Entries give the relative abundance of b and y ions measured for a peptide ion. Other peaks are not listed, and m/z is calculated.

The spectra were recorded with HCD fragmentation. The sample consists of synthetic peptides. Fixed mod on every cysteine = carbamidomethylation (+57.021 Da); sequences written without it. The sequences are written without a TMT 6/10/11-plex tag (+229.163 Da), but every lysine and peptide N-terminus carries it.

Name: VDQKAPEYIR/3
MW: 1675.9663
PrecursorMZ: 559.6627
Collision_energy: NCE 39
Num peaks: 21
175.119 80 y1
288.203 5 y2
329.239 18 b1
339.184 2 y5++
444.266 62 b2
451.266 27 y3
465.295 33 b4++
500.813 54 b5++
549.340 5 b6++
553.332 5 y7++
572.324 6 b3
580.309 2 y4
613.861 100 b7++
617.361 68 y8++
674.875 22 y9++
677.362 21 y5
695.393 42 b8++
748.399 11 y6
751.935 19 b9++
1000.619 1 b5
1348.742 1 y9

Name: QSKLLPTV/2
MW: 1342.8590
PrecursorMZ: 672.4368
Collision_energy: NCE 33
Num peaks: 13
219.134 3 y2
316.187 19 y3
358.229 4 b1
429.271 1 y4
458.305 24 b4++
514.847 100 b5++
563.373 4 b6++
613.897 16 b7++
802.519 2 b3
899.613 1 y6
915.603 7 b4
986.645 3 y7
1028.687 15 b5

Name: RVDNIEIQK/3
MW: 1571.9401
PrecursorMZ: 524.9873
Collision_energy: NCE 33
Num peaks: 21
193.639 2 b1++
252.671 3 y2++
300.687 100 b3++
309.213 4 y3++
357.708 23 b4++
376.276 29 y1
414.250 12 b5++
478.772 91 b6++
504.334 55 y2
535.314 21 b7++
599.343 13 b8++
600.367 6 b3
617.418 40 y3
714.410 5 b4
746.461 18 y4
827.494 3 b5
859.545 4 y5
956.536 18 b6
973.588 22 y6
1069.620 4 b7
1197.679 2 b8

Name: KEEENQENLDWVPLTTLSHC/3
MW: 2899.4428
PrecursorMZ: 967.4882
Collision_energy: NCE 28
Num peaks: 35
179.048 3 y1
316.107 27 y2
358.739 2 b2++
403.139 22 y3
423.260 4 b3++
464.731 5 y8++
487.782 4 b4++
514.266 1 y9++
516.224 6 y4
544.803 4 b5++
587.428 1 b1
608.832 12 b6++
617.271 7 y5
673.354 22 b7++
718.319 8 y6
730.375 35 b8++
786.917 34 b9++
831.403 2 y7
844.431 100 b10++
928.456 93 y8
937.470 54 b11++
974.556 2 b4
987.004 79 b12++
1027.524 10 y9
1035.531 1 b13++
1088.599 2 b5
1092.073 3 b14++
1142.597 2 b15++
1213.603 9 y10
1216.657 2 b6
1293.179 2 b18++
1328.630 6 y11
1345.700 2 b7
1441.714 2 y12
1555.757 1 y13

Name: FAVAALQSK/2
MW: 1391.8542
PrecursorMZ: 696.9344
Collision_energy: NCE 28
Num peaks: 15
376.276 55 y1
377.239 74 b1
448.276 76 b2
463.308 53 y2
547.344 97 b3
591.366 68 y3
618.381 84 b4
689.418 100 b5
704.450 64 y4
775.488 41 y5
802.502 56 b6
846.525 95 y6
930.561 30 b7
945.593 66 y7
1016.630 57 y8

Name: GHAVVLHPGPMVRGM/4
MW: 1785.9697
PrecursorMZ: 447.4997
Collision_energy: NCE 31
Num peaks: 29
150.058 3 y1
212.629 41 b2++
248.147 24 b3++
287.192 8 b1
297.682 47 b4++
315.194 10 b7+++
345.675 62 y6++
347.216 100 b5++
363.181 4 y3
366.552 22 b9+++
374.186 5 y7++
403.758 22 b6++
422.712 93 y8++
424.251 60 b2
462.249 16 y4
472.287 37 b7++
491.241 10 y9++
495.288 30 b3
549.325 6 b9++
593.290 17 y5
594.356 31 b4
597.318 14 y11++
646.852 13 y12++
682.370 5 y13++
690.343 76 y6
693.424 50 b5
747.364 80 y7
806.509 70 b6
844.417 56 y8

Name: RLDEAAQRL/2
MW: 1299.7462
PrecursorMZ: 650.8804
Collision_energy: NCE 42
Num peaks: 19
132.102 7 y1
288.203 8 y2
372.216 26 b4++
386.271 51 b1
407.735 32 b5++
443.253 28 b6++
487.299 7 y4
499.355 12 b2
507.283 45 b7++
558.336 45 y5
585.333 48 b8++
614.382 100 b3
687.378 82 y6
743.425 35 b4
802.405 58 y7
814.462 21 b5
885.499 39 b6
915.489 38 y8
1013.558 48 b7

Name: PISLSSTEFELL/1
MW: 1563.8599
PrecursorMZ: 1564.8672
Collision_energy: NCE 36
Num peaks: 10
327.223 6 b1
440.307 68 b2
527.339 100 b3
640.423 46 b4
727.455 45 b5
814.487 23 b6
915.535 16 b7
1044.578 38 b8
1191.646 12 b9
1320.688 16 b10

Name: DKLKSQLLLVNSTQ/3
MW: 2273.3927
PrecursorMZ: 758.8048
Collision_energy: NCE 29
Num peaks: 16
147.076 100 y1
248.124 66 y2
335.156 11 y3
345.197 8 b1
449.199 10 y4
548.267 5 y5
586.902 10 b4++
630.418 5 b5++
694.447 26 b6++
750.990 49 b7++
807.531 90 b8++
864.074 98 b9++
913.608 59 b10++
970.629 49 b11++
1014.145 21 b12++
1064.669 7 b13++

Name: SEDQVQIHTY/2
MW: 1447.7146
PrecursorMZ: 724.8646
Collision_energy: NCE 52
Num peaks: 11
182.081 3 y1
283.129 1 y2
317.202 9 b1
446.245 14 b2
561.272 100 b3
661.330 20 y5
689.330 51 b4
760.399 9 y6
788.399 8 b5
888.457 1 y7
916.457 2 b6

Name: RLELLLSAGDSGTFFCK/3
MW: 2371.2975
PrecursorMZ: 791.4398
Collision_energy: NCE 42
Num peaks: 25
193.639 3 b1++
268.657 4 y2++
314.703 31 b3++
371.245 18 b4++
376.276 77 y1
386.271 9 b1
427.787 44 b5++
484.329 31 b6++
527.845 33 b7++
536.306 100 y2
563.363 10 b8++
591.874 12 b9++
628.398 19 b3
649.388 48 b10++
683.375 57 y3
692.904 6 b11++
721.414 7 b12++
741.482 18 b4
830.443 26 y4
854.566 25 b5
931.491 5 y5
967.650 9 b6
988.512 6 y6
1075.544 8 y7
1297.768 10 b10